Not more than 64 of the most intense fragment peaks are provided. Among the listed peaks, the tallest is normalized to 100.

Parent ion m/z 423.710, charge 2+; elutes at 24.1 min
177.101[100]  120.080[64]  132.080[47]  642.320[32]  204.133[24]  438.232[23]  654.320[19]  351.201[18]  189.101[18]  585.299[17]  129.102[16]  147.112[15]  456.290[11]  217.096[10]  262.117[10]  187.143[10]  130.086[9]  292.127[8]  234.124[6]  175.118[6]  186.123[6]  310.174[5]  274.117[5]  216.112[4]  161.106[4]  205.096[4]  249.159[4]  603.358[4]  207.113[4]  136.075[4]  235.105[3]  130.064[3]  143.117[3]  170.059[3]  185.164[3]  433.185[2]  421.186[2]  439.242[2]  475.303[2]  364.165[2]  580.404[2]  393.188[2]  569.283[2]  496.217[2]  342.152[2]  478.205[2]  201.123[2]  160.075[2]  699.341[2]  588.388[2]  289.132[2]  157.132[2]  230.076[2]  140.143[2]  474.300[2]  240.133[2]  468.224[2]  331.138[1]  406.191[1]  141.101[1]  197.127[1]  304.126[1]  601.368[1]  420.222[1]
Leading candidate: [+57.0215]-FGFSFGK
Certainty: 90%
Calculated monoisotopic mass: 845.4072 Da
Bonds covered: 6 of 6
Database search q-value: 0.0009
Precursor neutral mass: 845.405 Da
Labelled peaks: 177.101 a1, 120.080 Imm-F, 642.320 y6, 204.133 y2, 438.232 y4, 351.201 y3, 585.299 y5, 129.102 y1-H2O, 147.112 y1, 217.096 int. FS-H2O, 262.117 b2, 130.086 y1-NH3, 292.127 int. GFS, 234.124 a2, 186.123 y2-H2O, 274.117 int. GFS-H2O, 205.096 b1, 207.113 int. FS-CO, 235.105 int. FS, 496.217 b4, 478.205 b4-H2O, 468.224 a4, 420.222 y4-H2O

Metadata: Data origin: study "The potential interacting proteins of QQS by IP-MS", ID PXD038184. Sample: Arabidopsis thaliana. Conditions of this sample: material: anthers; time: flower stage 12-15; extract: immunoprecipitate. Proteolysis was carried out with trypsin. The fragmentation method was HCD, and the measurements were made on LTQ.